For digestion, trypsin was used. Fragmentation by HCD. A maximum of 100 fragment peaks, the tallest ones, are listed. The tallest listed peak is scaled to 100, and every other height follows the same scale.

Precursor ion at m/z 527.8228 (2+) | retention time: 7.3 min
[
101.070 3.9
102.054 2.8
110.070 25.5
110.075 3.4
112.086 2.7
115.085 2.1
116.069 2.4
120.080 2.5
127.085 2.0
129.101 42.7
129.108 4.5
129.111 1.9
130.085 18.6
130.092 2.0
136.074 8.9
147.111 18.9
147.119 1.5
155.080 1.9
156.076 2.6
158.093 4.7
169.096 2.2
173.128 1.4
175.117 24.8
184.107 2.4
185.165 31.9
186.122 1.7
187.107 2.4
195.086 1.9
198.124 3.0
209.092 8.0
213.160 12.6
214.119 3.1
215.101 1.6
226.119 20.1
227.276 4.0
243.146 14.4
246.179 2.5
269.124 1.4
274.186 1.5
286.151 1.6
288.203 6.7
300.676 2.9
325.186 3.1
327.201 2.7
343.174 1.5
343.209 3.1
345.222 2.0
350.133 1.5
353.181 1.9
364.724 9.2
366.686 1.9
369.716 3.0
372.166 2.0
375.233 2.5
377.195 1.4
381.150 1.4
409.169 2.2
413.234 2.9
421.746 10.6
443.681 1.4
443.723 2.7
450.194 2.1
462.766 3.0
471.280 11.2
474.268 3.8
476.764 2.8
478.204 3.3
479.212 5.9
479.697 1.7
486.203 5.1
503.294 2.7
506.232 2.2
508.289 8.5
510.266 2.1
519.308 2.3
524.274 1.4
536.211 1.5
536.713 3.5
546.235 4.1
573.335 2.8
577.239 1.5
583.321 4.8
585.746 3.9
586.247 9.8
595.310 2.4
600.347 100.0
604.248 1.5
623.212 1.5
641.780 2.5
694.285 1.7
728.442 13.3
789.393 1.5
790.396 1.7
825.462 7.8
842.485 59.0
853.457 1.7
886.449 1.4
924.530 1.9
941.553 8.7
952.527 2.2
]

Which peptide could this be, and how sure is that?
IVNKPQSLR (99%)

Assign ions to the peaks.
m/z 175.12: y1
m/z 288.20: y2
m/z 375.23: y3
m/z 503.29: y4
m/z 600.35: y5
m/z 300.68: y5^2
m/z 728.44: y6
m/z 364.72: y6^2
m/z 842.49: y7
m/z 421.75: y7^2
m/z 941.55: y8
m/z 471.28: y8^2
m/z 213.16: b2
m/z 327.20: b3
m/z 158.09: y1-NH3
m/z 243.15: y4-H2O^2
m/z 583.32: y5-NH3
m/z 825.46: y7-NH3
m/z 413.23: y7-NH3^2
m/z 924.53: y8-NH3
m/z 462.77: y8-NH3^2
m/z 185.17: a2
m/z 519.31: prec-NH3^2
m/z 186.12: int VN-CO
m/z 198.12: int PQ-CO
m/z 214.12: int VN
m/z 226.12: int PQ
m/z 101.07: imm(Q)
m/z 112.09: imm(R-NH3)